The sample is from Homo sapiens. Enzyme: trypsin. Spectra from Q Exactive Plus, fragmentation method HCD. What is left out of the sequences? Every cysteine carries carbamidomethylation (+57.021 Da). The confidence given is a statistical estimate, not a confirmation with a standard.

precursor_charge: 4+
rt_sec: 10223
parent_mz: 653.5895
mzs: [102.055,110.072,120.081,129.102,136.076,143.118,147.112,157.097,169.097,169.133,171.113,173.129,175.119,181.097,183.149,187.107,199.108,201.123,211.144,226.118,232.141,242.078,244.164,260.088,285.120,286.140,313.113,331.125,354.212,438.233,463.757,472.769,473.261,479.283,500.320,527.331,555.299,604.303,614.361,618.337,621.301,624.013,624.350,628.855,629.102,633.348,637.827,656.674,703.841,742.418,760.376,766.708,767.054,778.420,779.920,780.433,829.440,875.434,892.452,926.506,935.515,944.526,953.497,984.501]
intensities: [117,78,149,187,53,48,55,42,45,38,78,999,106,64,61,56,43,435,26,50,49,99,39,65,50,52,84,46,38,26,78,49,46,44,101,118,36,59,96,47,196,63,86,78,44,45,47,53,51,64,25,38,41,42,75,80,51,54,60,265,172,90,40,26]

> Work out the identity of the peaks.
110.07: immonium H
129.10: int VG-CO
143.12: int LG-CO
157.10: int VG
169.10: int AP
171.11: int LG
173.13: a2+
175.12: y1+
181.10: int PT-H2O
199.11: int PT
201.12: b2+
232.14: y2+
242.08: int GDS-H2O
260.09: int GDS
286.14: int LGD
331.13: int GDSA
463.76: y9++
527.33: y5+
614.36: y6+
629.10: p-H3PO4++++
656.67: y18+++
703.84: y13++
742.42: y7+
760.38: y14++
766.71: y22+++
779.92: y15-H3PO4++
829.44: y8+
926.51: y9+
935.52: y18-H3PO4++
984.50: y18++

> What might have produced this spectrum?
SLLGDSAPTLHLNKGT(+79.97)PSQSPVVGR, probability 0.98